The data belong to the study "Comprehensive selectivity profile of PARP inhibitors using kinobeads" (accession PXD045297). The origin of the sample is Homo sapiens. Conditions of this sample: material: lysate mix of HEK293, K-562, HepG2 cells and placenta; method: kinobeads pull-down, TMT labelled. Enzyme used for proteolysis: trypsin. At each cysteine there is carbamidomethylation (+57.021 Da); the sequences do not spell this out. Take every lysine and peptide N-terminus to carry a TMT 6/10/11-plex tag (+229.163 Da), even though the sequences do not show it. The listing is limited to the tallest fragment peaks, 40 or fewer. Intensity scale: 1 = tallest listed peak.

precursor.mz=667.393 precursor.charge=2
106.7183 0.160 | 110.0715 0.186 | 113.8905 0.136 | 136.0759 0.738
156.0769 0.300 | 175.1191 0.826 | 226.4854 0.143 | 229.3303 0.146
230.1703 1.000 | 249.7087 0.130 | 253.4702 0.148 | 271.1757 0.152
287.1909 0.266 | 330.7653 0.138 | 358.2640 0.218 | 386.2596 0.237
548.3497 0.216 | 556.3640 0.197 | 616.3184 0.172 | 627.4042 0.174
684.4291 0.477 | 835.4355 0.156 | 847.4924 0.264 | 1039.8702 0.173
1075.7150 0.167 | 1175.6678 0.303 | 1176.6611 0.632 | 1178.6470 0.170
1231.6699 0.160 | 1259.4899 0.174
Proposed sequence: GVLGAGYQALR (0.99)
PTMs: only the fixed ones
Chemical formula: C57[13C]4H101N16[15N]O16
Share of listed intensity explained: 56%
Cleavages seen: 8 of 10
Organism: Homo sapiens
Precursor neutral mass: 1332.771 Da
Residues the ladder does not order: Q8-L10
Peak annotations: 230.1703 (tag ion), 175.1191 (y(1)), 136.0759 (imm. Y), 684.4291 (b(6)), 287.1909 (b(1)), 847.4924 (b(7)), 386.2596 (b(2)), 358.2640 (a(2)), 556.3640 (b(4)), 627.4042 (b(5)), 835.4355 (y(8)), 271.1757 (y(2)-17)